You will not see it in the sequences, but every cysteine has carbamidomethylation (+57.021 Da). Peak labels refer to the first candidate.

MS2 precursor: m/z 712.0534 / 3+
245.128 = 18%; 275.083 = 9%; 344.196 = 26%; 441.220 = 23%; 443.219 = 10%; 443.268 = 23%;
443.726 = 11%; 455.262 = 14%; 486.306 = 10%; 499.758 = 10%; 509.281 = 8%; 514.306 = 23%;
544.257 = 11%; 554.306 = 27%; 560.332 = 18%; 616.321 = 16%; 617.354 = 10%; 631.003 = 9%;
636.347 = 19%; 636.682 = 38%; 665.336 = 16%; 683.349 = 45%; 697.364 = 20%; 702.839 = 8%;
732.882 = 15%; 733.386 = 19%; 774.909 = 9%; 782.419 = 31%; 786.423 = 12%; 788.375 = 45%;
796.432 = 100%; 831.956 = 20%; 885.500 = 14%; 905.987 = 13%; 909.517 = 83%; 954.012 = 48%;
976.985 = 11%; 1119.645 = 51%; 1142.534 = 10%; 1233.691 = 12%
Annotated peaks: 796.432 -> y6 | 909.517 -> y7 | 1119.645 -> y9 | 954.012 -> y16^2+ | 683.349 -> y5 | 636.682 -> y16^3+ iso1 | 782.419 -> y13^2+ | 554.306 -> y4 | 344.196 -> int PFV | 514.306 -> int PFVVA | 441.220 -> y3 | 443.268 -> int PFVV | 697.364 -> y11^2+ | 831.956 -> y14^2+ | 636.347 -> y16^3+ | 733.386 -> y12^2+ iso1 | 245.128 -> int PF | 560.332 -> y9^2+ | 665.336 -> y5-H2O | 732.882 -> y12^2+ | 455.262 -> y7^2+ | 1233.691 -> y10 | 617.354 -> y10^2+ | 275.083 -> int CN
Match: NLPFVVACNPLLLELHER [secure]
Mods: only the fixed ones
Elemental formula: C97H156N26O26S
Monoisotopic mass: 2133.1405 Da
Mass error: -1.0 ppm
Explained intensity: 77%
Cleavages seen: 12 of 17
Precursor neutral mass: 2133.138 Da
Order taken from the database: N1-L2, P3-F4, P10-L11, H16-R18

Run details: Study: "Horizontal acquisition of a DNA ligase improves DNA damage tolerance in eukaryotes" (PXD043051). Organism of origin: Adineta vaga. Sample conditions: material: whole animal soluble protein extract. The protease used was trypsin. The spectra were recorded on timsTOF Pro.